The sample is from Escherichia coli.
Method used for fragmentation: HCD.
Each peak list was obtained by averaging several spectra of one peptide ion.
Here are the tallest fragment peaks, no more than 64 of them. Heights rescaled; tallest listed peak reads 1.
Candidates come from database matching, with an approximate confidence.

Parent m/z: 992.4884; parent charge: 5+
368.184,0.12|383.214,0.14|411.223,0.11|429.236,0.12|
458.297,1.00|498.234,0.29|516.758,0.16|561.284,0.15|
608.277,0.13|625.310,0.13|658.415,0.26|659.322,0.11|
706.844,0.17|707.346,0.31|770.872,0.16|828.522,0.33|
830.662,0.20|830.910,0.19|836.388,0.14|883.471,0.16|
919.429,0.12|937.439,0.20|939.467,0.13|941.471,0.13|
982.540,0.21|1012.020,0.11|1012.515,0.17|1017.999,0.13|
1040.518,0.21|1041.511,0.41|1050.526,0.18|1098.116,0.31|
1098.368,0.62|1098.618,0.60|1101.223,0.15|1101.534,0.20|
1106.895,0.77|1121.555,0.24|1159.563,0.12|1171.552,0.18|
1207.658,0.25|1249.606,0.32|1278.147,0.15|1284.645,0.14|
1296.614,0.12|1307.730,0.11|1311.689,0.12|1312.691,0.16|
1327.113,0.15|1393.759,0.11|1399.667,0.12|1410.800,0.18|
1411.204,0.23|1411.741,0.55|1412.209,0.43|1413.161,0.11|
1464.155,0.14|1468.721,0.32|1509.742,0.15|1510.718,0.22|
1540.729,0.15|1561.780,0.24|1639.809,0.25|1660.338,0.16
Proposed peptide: GHGQEVVETLAQYAGVPVWN[+0.9840]GLTN[+0.9840]EFHPTQLLADLMTMQEHLPGK
Certainty: 0.90
PTMs: deamidation on N20 and deamidation on N24; Chemical formula: C221H337N57O69S2; Monoisotopic mass: 4957.4055 Da; Cleavages seen: 17 of 44; Protein's organism: Escherichia coli
Assignments: 383.214 [int(PVW)]; 429.236 [int(VVET)]; 498.234 [int(PVWN[+0.9840])]; 516.758 [b10-H2O 2+]; 561.284 [b11 2+]; 608.277 [b6]; 625.310 [b12 2+]; 706.844 [b13 2+]; 707.346 [b7]; 770.872 [b15 2+]; 836.388 [b8]; 919.429 [b9-H2O]; 937.439 [b9]; 939.467 [y8]; 941.471 [y25 3+]; 1012.020 [y18 2+]; 1012.515 [y18 2+ isotope]; 1040.518 [y9]; 1050.526 [b10]; 1121.555 [b11]; 1171.552 [y10]; 1249.606 [b12]; 1284.645 [y11]; 1399.667 [y12]; 1540.729 [b15]; 1639.809 [b16]